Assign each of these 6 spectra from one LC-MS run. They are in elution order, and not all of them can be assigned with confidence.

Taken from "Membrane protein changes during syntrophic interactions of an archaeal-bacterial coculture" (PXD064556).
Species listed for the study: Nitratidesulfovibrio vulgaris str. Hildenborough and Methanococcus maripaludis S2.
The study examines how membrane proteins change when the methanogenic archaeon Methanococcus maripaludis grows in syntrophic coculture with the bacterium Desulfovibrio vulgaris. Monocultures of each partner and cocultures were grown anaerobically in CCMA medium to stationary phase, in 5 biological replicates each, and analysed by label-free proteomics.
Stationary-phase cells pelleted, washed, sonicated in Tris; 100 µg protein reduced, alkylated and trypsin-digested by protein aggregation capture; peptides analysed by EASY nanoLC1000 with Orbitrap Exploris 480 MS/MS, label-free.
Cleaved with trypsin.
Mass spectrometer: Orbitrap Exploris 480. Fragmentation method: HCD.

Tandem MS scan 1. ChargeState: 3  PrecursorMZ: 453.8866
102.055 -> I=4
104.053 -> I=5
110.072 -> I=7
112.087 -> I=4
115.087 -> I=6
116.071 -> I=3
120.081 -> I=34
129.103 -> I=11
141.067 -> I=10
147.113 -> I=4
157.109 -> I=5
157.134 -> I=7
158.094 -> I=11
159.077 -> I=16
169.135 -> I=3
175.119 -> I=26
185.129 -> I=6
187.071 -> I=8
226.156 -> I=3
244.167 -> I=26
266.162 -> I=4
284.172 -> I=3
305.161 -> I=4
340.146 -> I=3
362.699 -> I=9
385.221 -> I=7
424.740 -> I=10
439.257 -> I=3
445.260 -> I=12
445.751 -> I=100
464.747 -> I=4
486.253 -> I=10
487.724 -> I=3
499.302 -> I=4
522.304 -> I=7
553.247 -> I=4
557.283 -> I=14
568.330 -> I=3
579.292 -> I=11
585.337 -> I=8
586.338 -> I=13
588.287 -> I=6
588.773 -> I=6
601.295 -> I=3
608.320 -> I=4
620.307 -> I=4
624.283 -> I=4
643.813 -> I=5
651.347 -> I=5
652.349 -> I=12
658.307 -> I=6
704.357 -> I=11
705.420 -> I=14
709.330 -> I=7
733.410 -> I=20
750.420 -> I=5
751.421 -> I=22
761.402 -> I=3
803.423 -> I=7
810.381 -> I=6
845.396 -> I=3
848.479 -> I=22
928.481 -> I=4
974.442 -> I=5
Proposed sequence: no peptide assigned
Measured neutral mass: 1358.638 Da
Seems to contain ions of: RVELSFR, charge 2, m/z 453.76; its peaks: y(1) 175.119, b(3) 385.221, y(4) 522.304, b(5) 585.337, y(5) 651.347, y(6) 750.420

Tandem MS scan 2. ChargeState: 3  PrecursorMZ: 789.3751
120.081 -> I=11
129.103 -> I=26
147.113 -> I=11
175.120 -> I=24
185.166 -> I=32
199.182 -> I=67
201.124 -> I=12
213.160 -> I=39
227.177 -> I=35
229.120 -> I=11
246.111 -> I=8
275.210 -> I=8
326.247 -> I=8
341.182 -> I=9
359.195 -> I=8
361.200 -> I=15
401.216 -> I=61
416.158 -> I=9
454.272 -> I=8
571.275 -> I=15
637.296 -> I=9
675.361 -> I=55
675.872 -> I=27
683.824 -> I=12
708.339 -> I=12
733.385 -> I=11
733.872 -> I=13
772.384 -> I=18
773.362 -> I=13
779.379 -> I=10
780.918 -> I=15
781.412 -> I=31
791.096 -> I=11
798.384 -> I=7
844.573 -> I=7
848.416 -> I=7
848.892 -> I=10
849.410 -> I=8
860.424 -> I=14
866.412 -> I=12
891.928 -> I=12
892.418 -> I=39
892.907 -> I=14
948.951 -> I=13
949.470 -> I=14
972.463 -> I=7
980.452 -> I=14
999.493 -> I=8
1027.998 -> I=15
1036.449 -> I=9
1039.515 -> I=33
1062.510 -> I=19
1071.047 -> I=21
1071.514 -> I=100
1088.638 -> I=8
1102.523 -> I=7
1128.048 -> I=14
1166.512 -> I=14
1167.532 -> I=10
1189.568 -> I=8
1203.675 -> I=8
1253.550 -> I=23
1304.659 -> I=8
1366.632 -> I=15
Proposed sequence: unidentified
Measured neutral mass: 2365.103 Da

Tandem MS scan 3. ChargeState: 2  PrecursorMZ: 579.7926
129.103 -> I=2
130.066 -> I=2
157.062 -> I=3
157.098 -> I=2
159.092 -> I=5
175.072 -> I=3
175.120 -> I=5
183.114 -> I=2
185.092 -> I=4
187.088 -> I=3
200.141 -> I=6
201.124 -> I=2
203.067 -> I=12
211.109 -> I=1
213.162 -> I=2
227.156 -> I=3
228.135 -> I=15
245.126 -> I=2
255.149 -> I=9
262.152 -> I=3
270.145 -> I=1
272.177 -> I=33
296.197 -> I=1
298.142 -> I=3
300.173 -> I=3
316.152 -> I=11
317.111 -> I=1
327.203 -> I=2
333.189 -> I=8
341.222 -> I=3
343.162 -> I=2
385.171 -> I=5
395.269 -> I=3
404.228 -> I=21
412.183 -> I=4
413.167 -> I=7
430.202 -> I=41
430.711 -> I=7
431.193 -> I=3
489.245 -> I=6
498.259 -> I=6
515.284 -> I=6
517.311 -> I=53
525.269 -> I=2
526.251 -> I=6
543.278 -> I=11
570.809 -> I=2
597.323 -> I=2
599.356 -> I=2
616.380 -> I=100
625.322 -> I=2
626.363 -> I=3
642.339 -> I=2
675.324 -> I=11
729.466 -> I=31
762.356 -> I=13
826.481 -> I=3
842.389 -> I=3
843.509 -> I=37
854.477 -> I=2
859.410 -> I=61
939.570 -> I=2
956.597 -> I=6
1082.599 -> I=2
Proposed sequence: WIPSWGQER, 0.85
Chemical formula: C54H75N15O14
Calculated mass: 1157.5618 Da
Measured neutral mass: 1157.571 Da
Residues the ladder does not order: W1-I2, G6-E8
Matched peaks:
159.092  imm. W
175.120  y(1)
245.126  y(4)^2+
272.177  a(2)
300.173  b(2)
489.245  y(4)
675.324  y(5)
762.356  y(6)
842.389  y(7)-NH3
859.410  y(7)
Likely also present: SDLNIVLAASR, charge 2, m/z 579.83; its peaks: b(2) 203.067, y(2) 262.152, b(3) 316.152, y(3) 333.189, y(4) 404.228, y(5) 517.311, b(5) 543.278, y(6) 616.380, y(7) 729.466, y(8) 843.509, y(9) 956.597

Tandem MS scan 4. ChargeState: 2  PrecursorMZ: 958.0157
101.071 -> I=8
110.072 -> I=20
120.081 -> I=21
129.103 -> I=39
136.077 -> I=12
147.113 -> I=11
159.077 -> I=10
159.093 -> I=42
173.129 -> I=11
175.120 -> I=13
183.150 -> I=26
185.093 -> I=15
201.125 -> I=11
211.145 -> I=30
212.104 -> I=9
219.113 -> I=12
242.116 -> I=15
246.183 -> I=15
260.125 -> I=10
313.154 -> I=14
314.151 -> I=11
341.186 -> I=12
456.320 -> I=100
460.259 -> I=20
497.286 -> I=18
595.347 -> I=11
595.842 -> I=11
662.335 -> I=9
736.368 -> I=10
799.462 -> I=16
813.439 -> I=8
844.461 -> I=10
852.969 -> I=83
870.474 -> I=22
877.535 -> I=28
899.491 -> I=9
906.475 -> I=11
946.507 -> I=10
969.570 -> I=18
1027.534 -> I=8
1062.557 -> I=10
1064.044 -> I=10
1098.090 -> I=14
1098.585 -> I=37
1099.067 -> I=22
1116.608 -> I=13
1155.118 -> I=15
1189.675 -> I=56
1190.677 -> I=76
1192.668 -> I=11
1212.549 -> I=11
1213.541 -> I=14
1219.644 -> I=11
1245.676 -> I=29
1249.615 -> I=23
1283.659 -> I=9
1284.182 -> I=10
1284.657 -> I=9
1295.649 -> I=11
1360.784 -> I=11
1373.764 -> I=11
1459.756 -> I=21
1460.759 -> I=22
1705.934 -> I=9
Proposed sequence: unidentified
Measured neutral mass: 1914.017 Da

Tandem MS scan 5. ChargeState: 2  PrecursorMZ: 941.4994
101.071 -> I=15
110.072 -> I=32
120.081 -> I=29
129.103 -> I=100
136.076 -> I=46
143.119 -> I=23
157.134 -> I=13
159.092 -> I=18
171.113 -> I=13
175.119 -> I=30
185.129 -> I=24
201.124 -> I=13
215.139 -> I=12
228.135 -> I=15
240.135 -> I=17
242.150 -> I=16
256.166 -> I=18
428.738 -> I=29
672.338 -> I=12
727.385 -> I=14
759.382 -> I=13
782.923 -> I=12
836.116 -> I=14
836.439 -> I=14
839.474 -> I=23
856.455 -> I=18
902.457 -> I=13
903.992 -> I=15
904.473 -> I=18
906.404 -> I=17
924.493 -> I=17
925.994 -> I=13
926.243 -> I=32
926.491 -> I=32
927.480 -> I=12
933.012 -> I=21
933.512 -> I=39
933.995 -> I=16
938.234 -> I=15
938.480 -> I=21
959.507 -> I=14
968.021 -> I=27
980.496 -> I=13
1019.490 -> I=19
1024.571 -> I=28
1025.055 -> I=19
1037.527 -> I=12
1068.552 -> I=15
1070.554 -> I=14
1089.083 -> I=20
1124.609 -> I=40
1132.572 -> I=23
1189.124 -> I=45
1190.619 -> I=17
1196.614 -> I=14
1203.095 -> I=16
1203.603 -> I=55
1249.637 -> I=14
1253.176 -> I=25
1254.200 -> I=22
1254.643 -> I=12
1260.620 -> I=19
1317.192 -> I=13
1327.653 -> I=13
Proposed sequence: unassigned
Measured neutral mass: 1880.984 Da

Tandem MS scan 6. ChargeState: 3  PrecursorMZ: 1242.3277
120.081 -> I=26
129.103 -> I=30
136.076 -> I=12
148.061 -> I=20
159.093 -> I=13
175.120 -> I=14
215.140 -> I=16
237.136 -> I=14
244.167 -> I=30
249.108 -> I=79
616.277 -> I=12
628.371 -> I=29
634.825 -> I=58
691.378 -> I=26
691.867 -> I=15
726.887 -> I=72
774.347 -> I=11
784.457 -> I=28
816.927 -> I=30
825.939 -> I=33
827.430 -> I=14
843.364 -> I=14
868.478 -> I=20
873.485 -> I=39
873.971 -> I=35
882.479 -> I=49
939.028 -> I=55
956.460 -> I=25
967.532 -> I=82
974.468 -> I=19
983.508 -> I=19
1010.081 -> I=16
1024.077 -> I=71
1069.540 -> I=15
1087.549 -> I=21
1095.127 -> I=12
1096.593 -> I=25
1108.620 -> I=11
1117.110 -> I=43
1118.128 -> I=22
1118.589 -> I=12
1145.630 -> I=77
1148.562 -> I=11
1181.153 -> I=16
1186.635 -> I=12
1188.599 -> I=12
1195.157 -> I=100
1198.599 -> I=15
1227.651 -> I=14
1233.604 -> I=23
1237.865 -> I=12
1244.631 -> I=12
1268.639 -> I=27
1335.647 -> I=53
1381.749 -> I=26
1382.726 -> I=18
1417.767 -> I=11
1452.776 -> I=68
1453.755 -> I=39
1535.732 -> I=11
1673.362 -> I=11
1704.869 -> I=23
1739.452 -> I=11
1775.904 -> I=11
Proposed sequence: unknown
Measured neutral mass: 3723.961 Da